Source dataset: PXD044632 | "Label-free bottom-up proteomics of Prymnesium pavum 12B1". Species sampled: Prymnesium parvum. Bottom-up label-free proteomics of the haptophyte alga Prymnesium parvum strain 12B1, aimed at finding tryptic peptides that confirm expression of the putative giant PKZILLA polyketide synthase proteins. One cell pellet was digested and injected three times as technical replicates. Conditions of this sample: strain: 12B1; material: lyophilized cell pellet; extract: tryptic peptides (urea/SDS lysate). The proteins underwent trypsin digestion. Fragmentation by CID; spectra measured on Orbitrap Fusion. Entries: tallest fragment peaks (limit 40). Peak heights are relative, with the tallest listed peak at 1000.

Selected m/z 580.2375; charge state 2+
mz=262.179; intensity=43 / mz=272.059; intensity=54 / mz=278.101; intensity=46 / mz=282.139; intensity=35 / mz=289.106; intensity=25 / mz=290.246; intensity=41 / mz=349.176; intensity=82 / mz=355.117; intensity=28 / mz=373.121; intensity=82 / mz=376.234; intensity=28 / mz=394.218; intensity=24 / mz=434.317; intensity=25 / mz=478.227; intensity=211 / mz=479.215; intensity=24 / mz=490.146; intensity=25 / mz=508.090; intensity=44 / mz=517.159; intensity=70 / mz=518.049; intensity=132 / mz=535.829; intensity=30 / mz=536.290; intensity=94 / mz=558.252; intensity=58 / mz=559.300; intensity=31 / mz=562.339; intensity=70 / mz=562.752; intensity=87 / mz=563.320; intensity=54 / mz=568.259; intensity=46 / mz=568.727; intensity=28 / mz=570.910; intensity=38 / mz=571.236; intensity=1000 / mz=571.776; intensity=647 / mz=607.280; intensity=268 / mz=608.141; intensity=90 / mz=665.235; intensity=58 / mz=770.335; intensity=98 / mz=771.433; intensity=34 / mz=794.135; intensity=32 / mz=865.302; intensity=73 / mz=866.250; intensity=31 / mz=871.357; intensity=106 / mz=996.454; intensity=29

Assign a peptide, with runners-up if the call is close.
QC(cam)TYEEAMK - confident, 99%

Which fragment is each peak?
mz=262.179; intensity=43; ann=? / mz=272.059; intensity=54; ann=b2-NH3 / mz=278.101; intensity=46; ann=? / mz=282.139; intensity=35; ann=? / mz=289.106; intensity=25; ann=b2 / mz=290.246; intensity=41; ann=? / mz=349.176; intensity=82; ann=y3 / mz=355.117; intensity=28; ann=? / mz=373.121; intensity=82; ann=b3-NH3 / mz=376.234; intensity=28; ann=? / mz=394.218; intensity=24; ann=? / mz=434.317; intensity=25; ann=? / mz=478.227; intensity=211; ann=y4 / mz=479.215; intensity=24; ann=? / mz=490.146; intensity=25; ann=? / mz=508.090; intensity=44; ann=? / mz=517.159; intensity=70; ann=? / mz=518.049; intensity=132; ann=? / mz=535.829; intensity=30; ann=? / mz=536.290; intensity=94; ann=? / mz=558.252; intensity=58; ann=? / mz=559.300; intensity=31; ann=? / mz=562.339; intensity=70; ann=? / mz=562.752; intensity=87; ann=? / mz=563.320; intensity=54; ann=? / mz=568.259; intensity=46; ann=? / mz=568.727; intensity=28; ann=? / mz=570.910; intensity=38; ann=? / mz=571.236; intensity=1000; ann=parent-H2O^2+ / mz=571.776; intensity=647; ann=? / mz=607.280; intensity=268; ann=y5 / mz=608.141; intensity=90; ann=? / mz=665.235; intensity=58; ann=b5-NH3 / mz=770.335; intensity=98; ann=y6 / mz=771.433; intensity=34; ann=? / mz=794.135; intensity=32; ann=? / mz=865.302; intensity=73; ann=b7-NH3 / mz=866.250; intensity=31; ann=? / mz=871.357; intensity=106; ann=y7 / mz=996.454; intensity=29; ann=?

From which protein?
J domain-containing protein (AB1Y20_005805, A0AB34J317), residues 401 to 409.

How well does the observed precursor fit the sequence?
The error is -7.0 ppm, given a calculated m/z of 580.2415.

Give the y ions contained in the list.
y3, y4, y5, y6 and y7.